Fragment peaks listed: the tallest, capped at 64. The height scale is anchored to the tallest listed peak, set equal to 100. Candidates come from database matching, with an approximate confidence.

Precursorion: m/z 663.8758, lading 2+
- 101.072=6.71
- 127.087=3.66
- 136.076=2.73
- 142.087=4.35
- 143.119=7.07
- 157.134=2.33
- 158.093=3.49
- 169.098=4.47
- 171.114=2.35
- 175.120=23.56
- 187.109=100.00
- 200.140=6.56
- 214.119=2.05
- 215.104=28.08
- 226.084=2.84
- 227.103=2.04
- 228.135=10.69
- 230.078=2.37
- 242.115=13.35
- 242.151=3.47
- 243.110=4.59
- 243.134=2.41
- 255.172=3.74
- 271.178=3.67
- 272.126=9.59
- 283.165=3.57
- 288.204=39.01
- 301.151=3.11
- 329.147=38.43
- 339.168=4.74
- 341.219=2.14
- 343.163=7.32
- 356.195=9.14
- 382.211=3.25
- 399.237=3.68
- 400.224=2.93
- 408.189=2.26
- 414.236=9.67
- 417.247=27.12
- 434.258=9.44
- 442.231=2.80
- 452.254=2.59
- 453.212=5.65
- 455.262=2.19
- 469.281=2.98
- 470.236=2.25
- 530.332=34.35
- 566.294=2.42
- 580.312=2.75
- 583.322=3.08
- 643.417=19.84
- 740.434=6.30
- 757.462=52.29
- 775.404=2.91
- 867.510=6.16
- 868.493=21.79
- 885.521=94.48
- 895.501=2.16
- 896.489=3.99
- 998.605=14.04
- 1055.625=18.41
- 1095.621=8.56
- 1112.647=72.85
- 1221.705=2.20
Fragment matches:
187.11  a2
885.52  y7
1112.65  y10
757.46  y6
288.20  y2
329.15  b4
530.33  y4
215.10  b2
417.25  y3
175.12  y1
868.49  y7-NH3
643.42  y5
1055.63  y9
998.61  y8
228.14  int(NL)
414.24  a5
272.13  b3
434.26  y7-H2O++
356.20  int(IQN)
1095.62  y10-NH3
143.12  int(GI-CO)
101.07  imm. Q
200.14  int(NL-CO)
740.43  y6-NH3
867.51  y7-H2O
243.11  int(QN)
399.24  y3-H2O
271.18  y2-NH3
158.09  y1-NH3
242.15  int(IQ)
301.15  a4
469.28  int(IQNL)
400.22  y3-NH3
442.23  b5
243.13  int(IE)
171.11  int(GI)
341.22  int(NLI)
214.12  int(VGG)
Sequence: DVGGIQNLIELR, high, 99%
Mods: none; Formula: C57H99N17O19; Bond coverage: 10 of 11; Source protein: Ankyrin repeat domain-containing protein 2 (ANKRD2, Q9GZV1); Species: Homo sapiens

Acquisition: organism=Homo sapiens. Sample conditions: clinical group: histologically normal; time: adult; material: heart; extract: basic reversed-phase peptide fractionation; method: basic reversed-phase fractionation, LTQ Orbitrap Velos; fraction: 21. Fragmentation method: HCD.